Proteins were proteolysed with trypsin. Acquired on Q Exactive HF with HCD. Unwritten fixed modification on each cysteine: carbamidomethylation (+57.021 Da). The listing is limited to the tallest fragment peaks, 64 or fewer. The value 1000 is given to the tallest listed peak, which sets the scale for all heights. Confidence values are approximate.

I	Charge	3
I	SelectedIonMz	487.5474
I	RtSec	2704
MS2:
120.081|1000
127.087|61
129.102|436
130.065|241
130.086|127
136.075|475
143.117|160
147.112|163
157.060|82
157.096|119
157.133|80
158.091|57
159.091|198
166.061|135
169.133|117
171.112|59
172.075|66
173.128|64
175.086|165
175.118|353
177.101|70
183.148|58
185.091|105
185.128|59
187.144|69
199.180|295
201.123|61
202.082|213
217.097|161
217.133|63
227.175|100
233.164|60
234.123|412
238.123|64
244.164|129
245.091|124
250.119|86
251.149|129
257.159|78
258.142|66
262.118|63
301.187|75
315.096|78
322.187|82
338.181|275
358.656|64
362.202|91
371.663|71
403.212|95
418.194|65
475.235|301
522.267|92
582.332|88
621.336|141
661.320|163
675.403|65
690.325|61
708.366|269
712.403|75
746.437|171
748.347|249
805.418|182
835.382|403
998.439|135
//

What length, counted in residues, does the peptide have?
11 amino acid residues.

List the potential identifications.
NFSNYSSWHYR
Assignment confidence: 0.99

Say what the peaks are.
y1: 175.118
y2: 338.181
y3: 475.235
y3²⁺: 238.123
y4: 661.320
y5: 748.347
y6: 835.382
y6²⁺: 418.194
y7: 998.439
b2: 262.118
y1-NH3: 158.091
b2-NH3: 245.091
a2: 234.123
int(SN): 202.082
Imm-F: 120.081
Imm-Y: 136.075
Imm-W: 159.091

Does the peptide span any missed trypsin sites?
No missed cleavages.

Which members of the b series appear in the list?
b2.

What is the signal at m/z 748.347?
The ion y5 gives the peak at m/z 748.347; it corresponds to the last 5 residues (SWHYR), charge 1+.

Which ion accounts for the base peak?
The ion Imm-F accounts for m/z 120.081: the immonium ion of phenylalanine.